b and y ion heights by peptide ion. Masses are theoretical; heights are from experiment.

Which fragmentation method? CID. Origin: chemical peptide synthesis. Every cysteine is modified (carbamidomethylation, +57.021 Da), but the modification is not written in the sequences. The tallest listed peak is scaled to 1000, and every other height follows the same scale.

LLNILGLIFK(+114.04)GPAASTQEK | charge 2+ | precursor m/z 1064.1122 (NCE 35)
341.218   50 b(3)
404.214   20 y(3)
454.302   50 b(4)
505.262   40 y(4)
567.386   50 b(5)
592.294   120 y(5)
624.408   80 b(6)
639.328   10 y(11)^2+
648.906   10 b(11)^2+
663.331   90 y(6)
695.870   10 y(12)^2+
732.951   10 b(13)^2+
734.368   20 y(7)
737.492   100 b(7)
780.923   40 y(14)^2+
831.421   280 y(8)
837.465   70 y(15)^2+
850.576   200 b(8)
862.509   20 b(16)^2+
888.442   1000 y(9)
894.007   50 y(16)^2+
926.538   10 b(17)^2+
951.028   50 y(17)^2+
991.060   30 b(18)^2+
997.644   120 b(9)
1007.570   230 y(18)^2+
1130.580   250 y(10)
1239.782   280 b(10)
1277.648   560 y(11)
1296.804   120 b(11)
1390.733   220 y(12)
1464.894   30 b(13)
1503.817   60 y(13)
1535.931   50 b(14)
1560.838   290 y(14)
1622.963   30 b(15)
1673.922   50 y(15)
1852.069   20 b(17)

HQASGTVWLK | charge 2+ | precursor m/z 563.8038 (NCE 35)
260.197   70 y(2)
266.125   270 b(2)
337.162   30 b(3)
424.194   20 b(4)
434.209   50 b(8)^2+
446.276   130 y(3)
481.215   10 b(5)
490.751   10 b(9)^2+
495.274   90 y(9)^2+
545.345   70 y(4)
582.263   20 b(6)
646.392   30 y(5)
681.331   170 b(7)
703.414   60 y(6)
790.446   220 y(7)
861.483   1000 y(8)
867.411   190 b(8)
980.495   150 b(9)
989.541   330 y(9)

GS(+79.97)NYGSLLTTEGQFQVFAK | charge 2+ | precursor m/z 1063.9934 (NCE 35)
365.218   150 y(3)
464.287   120 y(4)
502.133   20 b(4)
592.345   70 y(5)
628.320   10 y(11)^2+
646.187   10 b(6)
739.414   260 y(6)
741.404   20 y(13)^2+
759.271   10 b(7)
813.430   20 y(15)^2+
867.472   100 y(7)
872.355   20 b(8)
894.962   70 y(16)^2+
924.494   640 y(8)
951.983   30 y(17)^2+
973.403   50 b(9)
1035.483   70 y(18)^2+
1053.536   160 y(9)
1154.584   580 y(10)
1203.493   30 b(11)
1255.632   1000 y(11)
1368.716   490 y(12)
1388.573   10 b(13)
1481.800   130 y(13)
1535.641   10 b(14)
1568.832   70 y(14)
1625.853   120 y(15)
1663.700   20 b(15)
1762.768   40 b(16)
1909.837   20 b(17)
1980.874   20 b(18)

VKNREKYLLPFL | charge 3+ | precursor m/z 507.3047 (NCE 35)
279.170   20 y(2)
342.214   10 b(3)
376.223   70 y(3)
489.307   70 y(4)
498.315   30 b(4)
516.303   20 b(8)^2+
572.846   170 b(9)^2+
621.372   80 b(10)^2+
646.872   40 y(10)^2+
694.906   1000 b(11)^2+
765.455   50 y(6)

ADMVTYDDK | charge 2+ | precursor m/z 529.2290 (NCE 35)
187.071   60 b(2)
262.140   60 y(2)
318.112   190 b(3)
370.677   120 y(6)^2+
377.167   60 y(3)
417.180   300 b(4)
436.197   200 y(7)^2+
493.710   20 y(8)^2+
518.228   110 b(5)
540.230   190 y(4)
641.278   1000 y(5)
681.291   30 b(6)
740.346   360 y(6)
796.318   100 b(7)
871.387   290 y(7)
911.345   20 b(8)
986.414   20 y(8)

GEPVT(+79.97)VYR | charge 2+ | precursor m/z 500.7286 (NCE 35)
187.071   30 b(2)
338.182   30 y(2)
359.170   40 y(5)^2+
407.697   1000 y(6)^2+
437.251   10 y(3)
472.218   10 y(7)^2+
618.265   10 y(4)
663.275   10 b(6)
814.386   90 y(6)

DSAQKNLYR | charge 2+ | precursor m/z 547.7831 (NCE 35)
175.119   80 y(1)
203.066   30 b(2)
274.103   30 b(3)
338.182   150 y(2)
347.206   30 y(5)^2+
402.162   140 b(4)
411.235   40 y(6)^2+
446.754   280 y(7)^2+
451.266   150 y(3)
490.270   1000 y(8)^2+
530.257   130 b(5)
565.309   510 y(4)
644.300   30 b(6)
693.404   420 y(5)
757.384   30 b(7)
821.463   110 y(6)
892.500   40 y(7)
920.447   30 b(8)

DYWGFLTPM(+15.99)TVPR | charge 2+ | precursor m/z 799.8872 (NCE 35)
272.172   210 y(2)
358.692   10 y(6)^2+
371.240   40 y(3)
465.177   40 b(3)
465.758   20 y(8)^2+
472.288   110 y(4)
522.198   130 b(4)
567.802   50 y(10)^2+
619.323   30 y(5)
660.842   240 y(11)^2+
669.267   310 b(5)
716.376   1000 y(6)
742.374   50 y(12)^2+
782.351   940 b(6)
817.424   830 y(7)
883.398   580 b(7)
930.508   520 y(8)
980.451   10 b(8)
1077.576   220 y(9)
1127.487   40 b(9)
1134.598   190 y(10)
1228.534   60 b(10)
1320.677   30 y(11)
1327.603   350 b(11)
1424.656   20 b(12)

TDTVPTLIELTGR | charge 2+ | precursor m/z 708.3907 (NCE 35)
217.082   10 b(2)
232.140   10 y(2)
318.130   50 b(3)
333.188   20 y(3)
417.198   120 b(4)
446.272   20 y(4)
500.295   60 y(9)^2+
549.830   20 y(10)^2+
575.315   60 y(5)
600.353   20 y(11)^2+
688.399   80 y(6)
728.383   20 b(7)
801.483   20 y(7)
841.467   30 b(8)
902.531   20 y(8)
999.583   1000 y(9)
1098.652   20 y(10)
1184.641   10 b(11)
1199.699   20 y(11)

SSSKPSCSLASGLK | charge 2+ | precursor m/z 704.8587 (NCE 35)
317.218   10 y(3)
390.198   20 b(4)
404.250   30 y(4)
475.287   20 y(5)
503.237   60 b(10)^2+
510.263   50 y(10)^2+
574.283   100 b(6)
588.372   10 y(6)
617.827   80 y(12)^2+
661.343   40 y(13)^2+
675.404   30 y(7)
835.434   30 y(8)
922.466   50 y(9)
934.430   10 b(9)
1005.467   20 b(10)
1019.519   1000 y(10)
1147.614   10 y(11)
1149.521   10 b(12)
1262.604   30 b(13)